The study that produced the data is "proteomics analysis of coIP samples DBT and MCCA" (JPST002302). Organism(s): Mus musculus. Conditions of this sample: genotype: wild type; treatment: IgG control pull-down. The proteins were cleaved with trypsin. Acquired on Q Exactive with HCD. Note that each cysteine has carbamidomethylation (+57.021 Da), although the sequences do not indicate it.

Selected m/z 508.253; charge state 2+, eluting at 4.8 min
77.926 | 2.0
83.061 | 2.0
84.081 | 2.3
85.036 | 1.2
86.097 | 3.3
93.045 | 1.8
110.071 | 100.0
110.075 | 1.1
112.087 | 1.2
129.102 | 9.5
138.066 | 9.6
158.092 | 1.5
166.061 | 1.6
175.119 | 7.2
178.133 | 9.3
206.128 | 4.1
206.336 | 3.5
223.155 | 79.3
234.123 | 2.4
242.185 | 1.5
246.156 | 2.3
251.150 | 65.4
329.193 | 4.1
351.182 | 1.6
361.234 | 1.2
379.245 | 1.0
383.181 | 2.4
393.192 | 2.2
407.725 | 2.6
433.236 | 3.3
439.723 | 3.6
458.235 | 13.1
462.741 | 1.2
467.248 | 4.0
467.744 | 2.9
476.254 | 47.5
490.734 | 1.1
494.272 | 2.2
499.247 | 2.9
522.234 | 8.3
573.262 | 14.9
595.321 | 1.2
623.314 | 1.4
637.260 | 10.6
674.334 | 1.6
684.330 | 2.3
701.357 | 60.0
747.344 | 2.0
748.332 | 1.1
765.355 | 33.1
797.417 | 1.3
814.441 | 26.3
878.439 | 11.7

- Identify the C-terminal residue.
  Arginine, R.

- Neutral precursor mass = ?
  With 1.00728 as the proton mass, (m/z − 1.00728) × 2 = 1014.491 Da.

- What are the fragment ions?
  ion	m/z
immonium H	110.071
a2	223.155
b2	251.150
y6-64	701.357
parent-64(2+)	476.254
y6	765.355
y7-64	814.441
y5-64	573.262
y4-64	458.235
y7	878.439
y5	637.260
y4	522.234
y1	175.119
y3-64	329.193
y7(2+)	439.723
immonium L/I	86.097
parent-18(2+)	499.247
y7-64(2+)	407.725
y6(2+)	383.181
immonium K-17	84.081
y2	246.156
y3	393.192
b4	494.272
y6-18	747.344
y6-64(2+)	351.182
y1-17	158.092
int. LK	242.185
b5	623.314
b3-18	361.234
immonium R-17	112.087
a5	595.321
y6-17	748.332
b3	379.245

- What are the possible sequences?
  HLKDEM[+15.9949]AR
Reliability: 0.99